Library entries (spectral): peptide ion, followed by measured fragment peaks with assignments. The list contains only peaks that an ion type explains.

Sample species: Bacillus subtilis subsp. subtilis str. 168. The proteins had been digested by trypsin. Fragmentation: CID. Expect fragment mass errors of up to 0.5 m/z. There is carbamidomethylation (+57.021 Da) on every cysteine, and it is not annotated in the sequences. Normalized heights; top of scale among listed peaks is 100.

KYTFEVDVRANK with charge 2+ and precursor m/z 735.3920
569.41 21% (y5-H2O); 587.35 100% (y5); 588.36 24% (y5 isotope); 589.96 13% (y10 2+); 669.45 9% (b5)
671.48 87% (y11 2+); 684.36 4% (y6-H2O); 702.33 22% (y6); 703.47 11% (y6 isotope); 726.63 59% (prec-H2O 2+)
768.54 5% (b6); 801.50 11% (y7); 802.40 6% (y7 isotope); 865.48 6% (b7-H2O); 883.43 49% (b7)
884.52 8% (b7 isotope); 930.57 15% (y8); 1059.63 6% (y9-H2O); 1077.65 12% (y9); 1078.62 4% (y9 isotope)
1138.63 4% (b9); 1160.73 5% (y10-H2O); 1178.65 21% (y10); 1179.68 7% (y10 isotope); 1341.74 12% (y11)
Chance of being right: 99%

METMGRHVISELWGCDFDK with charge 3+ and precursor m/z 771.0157
471.80 24% (b8 2+); 528.24 24% (b9 2+); 571.95 15% (b10 2+); 636.38 55% (b11 2+); 693.04 61% (b12 2+)
741.36 61% (y6); 742.29 13% (y6 isotope); 786.09 13% (b13 2+); 894.73 14% (b15 2+); 927.33 100% (y7)
928.26 20% (y7 isotope); 975.74 12% (y16 2+); 1025.80 35% (b17 2+ or y17 2+); 1090.67 17% (y18 2+); 1256.64 20% (y10)
Chance of being right: 99%

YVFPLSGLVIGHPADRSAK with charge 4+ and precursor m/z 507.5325
235.11 8% (a2); 263.10 6% (b2); 461.21 2% (y4); 469.91 10% (y9 2+); 526.38 15% (y10 2+)
540.03 29% (y16 3+); 575.92 17% (y11 2+); 589.09 100% (y17 3+); 660.95 3% (y13 2+); 704.50 4% (y14 2+)
761.16 2% (y15 2+); 764.35 3% (b7); 877.56 3% (b8)
Chance of being right: 99%

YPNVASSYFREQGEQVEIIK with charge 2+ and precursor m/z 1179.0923
729.66 23% (y6); 878.95 56% (b15 2+); 915.47 39% (y8); 928.82 56% (b16 2+); 993.00 79% (b17 2+)
1025.59 24% (y9-H2O); 1106.19 49% (b19 2+); 1314.85 35% (b11); 1328.83 37% (y11); 1329.92 26% (y11 isotope)
1442.77 91% (b12); 1628.82 82% (b14); 1629.79 47% (b14 isotope); 1813.13 27% (y15); 1814.28 25% (y15 isotope)
1855.97 48% (b16); 1857.03 54% (b16 isotope); 1985.09 100% (b17); 1985.94 61% (b17 isotope)
Chance of being right: 99%